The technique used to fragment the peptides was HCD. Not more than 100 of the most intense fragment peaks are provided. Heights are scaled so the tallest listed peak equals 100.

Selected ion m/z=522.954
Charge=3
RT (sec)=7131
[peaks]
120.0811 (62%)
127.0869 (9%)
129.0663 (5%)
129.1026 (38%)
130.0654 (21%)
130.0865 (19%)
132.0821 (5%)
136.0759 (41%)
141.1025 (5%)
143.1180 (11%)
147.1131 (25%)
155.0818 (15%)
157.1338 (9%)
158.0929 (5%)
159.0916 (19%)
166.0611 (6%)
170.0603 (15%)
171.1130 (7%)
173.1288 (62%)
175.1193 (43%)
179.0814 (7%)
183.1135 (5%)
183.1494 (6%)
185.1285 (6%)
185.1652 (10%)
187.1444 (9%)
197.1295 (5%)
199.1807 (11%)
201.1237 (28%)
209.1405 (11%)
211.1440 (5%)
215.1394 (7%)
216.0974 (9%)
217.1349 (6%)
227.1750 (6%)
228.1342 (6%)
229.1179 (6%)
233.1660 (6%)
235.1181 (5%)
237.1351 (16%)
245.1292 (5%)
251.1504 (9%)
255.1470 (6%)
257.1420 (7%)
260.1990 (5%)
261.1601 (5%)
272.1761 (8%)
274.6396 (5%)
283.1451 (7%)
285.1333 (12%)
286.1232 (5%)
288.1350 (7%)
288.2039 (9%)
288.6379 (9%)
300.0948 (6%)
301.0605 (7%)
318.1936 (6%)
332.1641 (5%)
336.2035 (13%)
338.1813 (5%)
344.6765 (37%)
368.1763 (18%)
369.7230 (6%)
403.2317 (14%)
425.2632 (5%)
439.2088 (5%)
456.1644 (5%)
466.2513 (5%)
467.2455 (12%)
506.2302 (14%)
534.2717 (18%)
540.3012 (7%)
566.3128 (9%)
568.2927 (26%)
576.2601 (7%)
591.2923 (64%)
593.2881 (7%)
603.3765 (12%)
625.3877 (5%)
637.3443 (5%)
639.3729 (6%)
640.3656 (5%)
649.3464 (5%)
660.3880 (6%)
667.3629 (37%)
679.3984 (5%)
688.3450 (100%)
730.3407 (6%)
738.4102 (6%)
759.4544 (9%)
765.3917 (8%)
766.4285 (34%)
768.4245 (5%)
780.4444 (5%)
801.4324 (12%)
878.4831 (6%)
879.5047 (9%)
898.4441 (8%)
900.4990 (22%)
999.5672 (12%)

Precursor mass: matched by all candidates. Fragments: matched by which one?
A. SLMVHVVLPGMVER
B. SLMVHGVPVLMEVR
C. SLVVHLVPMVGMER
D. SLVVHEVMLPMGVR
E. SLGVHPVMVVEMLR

(A)

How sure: firm
Peak assignments: 127.09 internal PG-CO; 155.08 internal PG; 158.09 y(1)-NH3; 173.13 a(2); 175.12 y(1); 183.11 b(2)-H2O; 183.15 internal LP-CO; 201.12 b(2); 209.14 internal VH-CO; 211.14 internal LP; 229.12 internal VE; 237.14 internal VH; 286.12 internal PGM; 332.16 b(3); 336.20 internal VHV; 344.68 y(6)^2+; 368.18 internal MVH; 403.23 y(3); 467.25 internal MVHV; 534.27 y(4); 540.30 a(5); 568.29 b(5); 591.29 y(5); 649.35 b(6)-H2O; 667.36 b(6); 688.35 y(6); 766.43 b(7); 801.43 y(7); 900.50 y(8); 999.57 y(9)